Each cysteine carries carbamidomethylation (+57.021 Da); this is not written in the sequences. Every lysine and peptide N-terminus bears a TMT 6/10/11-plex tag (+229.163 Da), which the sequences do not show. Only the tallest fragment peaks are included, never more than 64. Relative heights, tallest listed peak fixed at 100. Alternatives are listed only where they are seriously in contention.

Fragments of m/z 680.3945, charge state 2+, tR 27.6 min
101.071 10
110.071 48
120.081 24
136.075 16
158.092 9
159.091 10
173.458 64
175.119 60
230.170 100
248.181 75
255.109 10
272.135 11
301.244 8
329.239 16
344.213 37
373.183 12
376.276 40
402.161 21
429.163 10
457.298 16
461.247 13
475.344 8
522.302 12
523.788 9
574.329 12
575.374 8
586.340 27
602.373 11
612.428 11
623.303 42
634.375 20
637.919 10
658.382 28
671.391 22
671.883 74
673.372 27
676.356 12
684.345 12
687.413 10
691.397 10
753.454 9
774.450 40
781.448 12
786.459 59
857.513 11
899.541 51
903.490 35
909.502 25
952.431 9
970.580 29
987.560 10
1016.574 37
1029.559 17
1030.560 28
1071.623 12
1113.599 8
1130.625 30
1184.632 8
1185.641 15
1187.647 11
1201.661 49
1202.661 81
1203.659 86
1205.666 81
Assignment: NLESLLATNR, probability 99%
Elemental formula: C55[13C]4H103N16[15N]O19
Precursor error: +1.7 ppm
Explained intensity: 40%
Bond coverage: 9 of 9
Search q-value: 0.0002
Protein: Centrosomal protein of 135 kDa (CEP135, Q66GS9)
Protein positions: 1032-1041
Neutral mass: 1358.774 Da
Order not fixed by the main ion series: none
Fragment annotation: y(1) (175.119), y(4) (461.247), y(5) (574.329), y(6) (687.413), y(7) (774.450), y(8) (903.490), y(9) (1016.574), b(1) (344.213), b(2) (457.298), b(3) (586.340), b(4) (673.372), b(5) (786.459), b(6) (899.541), b(7) (970.580), b(8) (1071.623), y(1)-17 (158.092), y(2)-17 (272.135), y(3)-17 (373.183), precursor-18^2 (671.391), precursor-17^2 (671.883), whole tag (230.170)

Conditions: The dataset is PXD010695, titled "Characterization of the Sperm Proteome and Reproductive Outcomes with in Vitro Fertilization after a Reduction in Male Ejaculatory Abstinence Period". The sample was sourced from Homo sapiens. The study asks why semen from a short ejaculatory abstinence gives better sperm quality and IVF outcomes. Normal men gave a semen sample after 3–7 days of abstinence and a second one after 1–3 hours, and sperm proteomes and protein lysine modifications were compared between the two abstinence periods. Sample details: material: sperm from semen; clinical group: normal. Proteins were digested with trypsin. Instrument: Orbitrap Fusion; fragmentation: HCD.